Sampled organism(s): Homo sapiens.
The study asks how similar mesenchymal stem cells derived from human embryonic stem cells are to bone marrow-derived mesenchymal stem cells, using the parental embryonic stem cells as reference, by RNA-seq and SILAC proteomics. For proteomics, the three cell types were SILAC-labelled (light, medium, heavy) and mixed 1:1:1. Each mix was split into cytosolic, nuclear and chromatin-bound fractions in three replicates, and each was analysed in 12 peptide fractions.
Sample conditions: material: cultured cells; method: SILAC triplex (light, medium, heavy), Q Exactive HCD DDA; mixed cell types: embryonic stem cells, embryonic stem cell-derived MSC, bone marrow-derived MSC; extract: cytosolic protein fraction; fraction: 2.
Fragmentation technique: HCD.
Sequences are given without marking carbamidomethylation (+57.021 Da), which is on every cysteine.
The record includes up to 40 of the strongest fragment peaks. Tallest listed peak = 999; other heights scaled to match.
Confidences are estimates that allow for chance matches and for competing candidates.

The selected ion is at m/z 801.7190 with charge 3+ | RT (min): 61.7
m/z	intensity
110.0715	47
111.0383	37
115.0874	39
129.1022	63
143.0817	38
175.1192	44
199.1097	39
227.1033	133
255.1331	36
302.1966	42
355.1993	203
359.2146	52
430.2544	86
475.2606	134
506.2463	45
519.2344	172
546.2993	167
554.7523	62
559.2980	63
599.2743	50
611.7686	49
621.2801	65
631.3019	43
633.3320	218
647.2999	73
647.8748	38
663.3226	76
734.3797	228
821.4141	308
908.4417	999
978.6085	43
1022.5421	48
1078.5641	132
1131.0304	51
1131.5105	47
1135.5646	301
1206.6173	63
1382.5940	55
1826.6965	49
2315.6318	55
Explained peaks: 115.0874: a2 | 143.0817: b2 | 175.1192: y1 | 199.1097: internal PE-CO | 227.1033: internal PE | 355.1993: internal PEK | 475.2606: y4 | 546.2993: y5 | 599.2743: b12 2+ | 633.3320: y6 | 734.3797: y7 | 821.4141: y8 | 908.4417: y9 | 1078.5641: y11 | 1131.0304: y23 2+ | 1135.5646: y12 | 1206.6173: y13
Call: AAPEKPQDDSGTAGGISSTSASVNR
Chance of being right: 99%
Chemical formula: C96H159N31O41 | Calculated mass: 2402.1310 Da | Explained intensity: 70% | Backbone bonds with an ion: 11 of 24 | Protein's organism: Homo sapiens | Neutral mass: 2402.135 Da | Residues the ladder does not order: P3-T12, G15-I16, S22-N24